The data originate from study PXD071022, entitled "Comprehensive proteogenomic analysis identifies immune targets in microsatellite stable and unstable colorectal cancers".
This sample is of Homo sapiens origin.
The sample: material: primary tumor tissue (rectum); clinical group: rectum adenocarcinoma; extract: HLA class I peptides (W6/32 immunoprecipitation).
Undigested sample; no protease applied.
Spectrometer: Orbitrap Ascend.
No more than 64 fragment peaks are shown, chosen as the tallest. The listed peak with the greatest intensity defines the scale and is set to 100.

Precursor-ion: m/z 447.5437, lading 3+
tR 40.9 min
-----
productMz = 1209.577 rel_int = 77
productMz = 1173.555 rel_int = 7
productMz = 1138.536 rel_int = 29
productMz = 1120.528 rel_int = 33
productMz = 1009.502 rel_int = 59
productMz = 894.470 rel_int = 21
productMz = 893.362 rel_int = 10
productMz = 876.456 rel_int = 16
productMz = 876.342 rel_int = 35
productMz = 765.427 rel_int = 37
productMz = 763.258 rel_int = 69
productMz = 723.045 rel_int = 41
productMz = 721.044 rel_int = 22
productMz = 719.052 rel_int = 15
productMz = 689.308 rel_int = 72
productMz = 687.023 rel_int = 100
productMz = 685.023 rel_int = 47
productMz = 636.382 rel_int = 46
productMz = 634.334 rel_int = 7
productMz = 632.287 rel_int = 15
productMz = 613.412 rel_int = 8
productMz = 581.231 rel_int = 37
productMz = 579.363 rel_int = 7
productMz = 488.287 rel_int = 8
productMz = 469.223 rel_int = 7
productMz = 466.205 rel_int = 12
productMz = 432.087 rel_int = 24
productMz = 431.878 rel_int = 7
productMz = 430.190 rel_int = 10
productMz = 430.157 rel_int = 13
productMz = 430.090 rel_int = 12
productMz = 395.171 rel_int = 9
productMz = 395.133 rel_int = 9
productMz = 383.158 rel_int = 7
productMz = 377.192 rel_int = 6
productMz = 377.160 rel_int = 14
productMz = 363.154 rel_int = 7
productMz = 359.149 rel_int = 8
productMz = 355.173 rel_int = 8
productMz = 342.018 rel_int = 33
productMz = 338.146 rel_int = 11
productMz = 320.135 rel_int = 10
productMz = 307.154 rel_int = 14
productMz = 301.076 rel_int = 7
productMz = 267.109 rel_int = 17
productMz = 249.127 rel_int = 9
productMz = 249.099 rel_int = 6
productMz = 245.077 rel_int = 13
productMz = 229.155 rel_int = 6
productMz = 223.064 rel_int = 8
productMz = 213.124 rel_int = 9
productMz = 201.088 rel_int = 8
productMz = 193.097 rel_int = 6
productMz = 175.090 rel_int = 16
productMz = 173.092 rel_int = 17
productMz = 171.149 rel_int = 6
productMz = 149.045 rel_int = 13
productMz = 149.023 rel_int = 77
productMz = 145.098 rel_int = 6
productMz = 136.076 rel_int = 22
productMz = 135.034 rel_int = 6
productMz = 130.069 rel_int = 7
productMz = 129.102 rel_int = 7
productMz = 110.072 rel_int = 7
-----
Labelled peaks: {"579.363": "y4", "636.382": "y5 +G", "765.427": "y6 +E", "894.470": "y7 +E", "1009.502": "y8 +D", "1138.536": "y9 +E", "1209.577": "y10 +A", "876.456": "y7-H2O", "1120.528": "y9-H2O", "175.090": "a2", "377.192": "int(GYR)", "136.076": "imm(Y)"}
Matches:
- MAEDEEGYRKL, very high
Calculated monoisotopic mass: 1339.6078 Da; Bonds covered: 7 of 10; Measured neutral mass: 1339.609 Da
Probable second peptide in the scan: HEAQDAGYRMY (3+), giving b2 267.109, b3 338.146, b4 466.205, y3 469.223, b5 581.231, y4 632.287, y5 689.308